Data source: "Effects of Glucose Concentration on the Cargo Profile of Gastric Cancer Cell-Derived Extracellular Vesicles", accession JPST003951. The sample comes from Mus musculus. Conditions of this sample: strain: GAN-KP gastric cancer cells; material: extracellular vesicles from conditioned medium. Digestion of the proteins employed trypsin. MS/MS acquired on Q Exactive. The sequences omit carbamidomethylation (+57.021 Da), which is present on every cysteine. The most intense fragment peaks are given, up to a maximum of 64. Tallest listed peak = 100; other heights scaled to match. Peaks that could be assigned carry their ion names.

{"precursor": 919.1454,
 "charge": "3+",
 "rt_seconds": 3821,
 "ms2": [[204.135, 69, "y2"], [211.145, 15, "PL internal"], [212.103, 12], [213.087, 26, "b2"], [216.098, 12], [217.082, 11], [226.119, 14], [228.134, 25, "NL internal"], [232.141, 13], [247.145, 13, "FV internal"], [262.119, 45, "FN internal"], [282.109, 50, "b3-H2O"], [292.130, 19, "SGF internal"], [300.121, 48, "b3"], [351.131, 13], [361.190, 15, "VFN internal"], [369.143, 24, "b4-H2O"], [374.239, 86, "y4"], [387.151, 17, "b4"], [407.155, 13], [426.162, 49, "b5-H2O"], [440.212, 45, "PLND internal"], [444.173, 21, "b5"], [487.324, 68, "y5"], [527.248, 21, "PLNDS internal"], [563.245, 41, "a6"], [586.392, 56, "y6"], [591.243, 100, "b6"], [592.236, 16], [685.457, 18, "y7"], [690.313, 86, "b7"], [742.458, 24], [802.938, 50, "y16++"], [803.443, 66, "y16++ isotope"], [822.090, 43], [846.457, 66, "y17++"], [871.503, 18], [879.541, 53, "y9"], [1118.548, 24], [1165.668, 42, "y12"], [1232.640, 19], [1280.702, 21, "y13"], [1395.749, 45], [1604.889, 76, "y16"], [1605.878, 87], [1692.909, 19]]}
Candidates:
  DPSSGFVFNLSPLNDSAQGHVVLGIGK: 0.99
Elemental formula: C123H191N33O39; Theoretical neutral mass: 2754.3977 Da; Precursor mass error: +6.0 ppm; Matched intensity: 78%; Cleavages seen: 16 of 26; Taxon: Mus musculus; Observed mass: 2754.414 Da